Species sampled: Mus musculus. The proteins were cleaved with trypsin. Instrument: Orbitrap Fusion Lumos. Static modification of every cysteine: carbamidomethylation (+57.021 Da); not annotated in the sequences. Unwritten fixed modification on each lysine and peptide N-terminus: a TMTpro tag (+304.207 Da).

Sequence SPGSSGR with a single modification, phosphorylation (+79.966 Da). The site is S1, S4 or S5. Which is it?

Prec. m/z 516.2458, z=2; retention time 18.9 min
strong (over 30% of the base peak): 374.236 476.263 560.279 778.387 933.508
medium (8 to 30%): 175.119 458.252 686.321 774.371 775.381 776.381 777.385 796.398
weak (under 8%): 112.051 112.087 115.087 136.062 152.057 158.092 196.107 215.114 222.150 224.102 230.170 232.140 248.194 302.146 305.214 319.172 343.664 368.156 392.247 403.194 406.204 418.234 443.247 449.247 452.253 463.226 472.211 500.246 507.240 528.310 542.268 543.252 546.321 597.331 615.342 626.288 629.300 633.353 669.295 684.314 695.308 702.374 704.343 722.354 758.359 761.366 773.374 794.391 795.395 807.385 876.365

S1 bears the modification, and the peptide is S[Phospho]PGSSGR. S1, not S4, is consistent with y4 at 406.204, y6 at 560.279 and b3 at 626.288. On the basis of y3 at 319.172, y4 at 406.204 and y6 at 560.279, the site that fits is S1, not S5.

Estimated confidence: confident
Labelled peaks:
  112.09 immonium R-NH3
  158.09 y1-NH3
  175.12 y1
  215.11 y2-NH3
  232.14 y2
  302.15 y3-NH3
  305.21 cleaved tag
  319.17 y3
  406.20 y4
  463.23 y5
  472.21 b1
  507.24 precursor-H2O 2+
  528.31 b3-H3PO4
  542.27 y6-H2O
  543.25 y6-NH3
  560.28 y6
  615.34 b4-H3PO4
  626.29 b3
  695.31 b4-H2O
  702.37 b5-H3PO4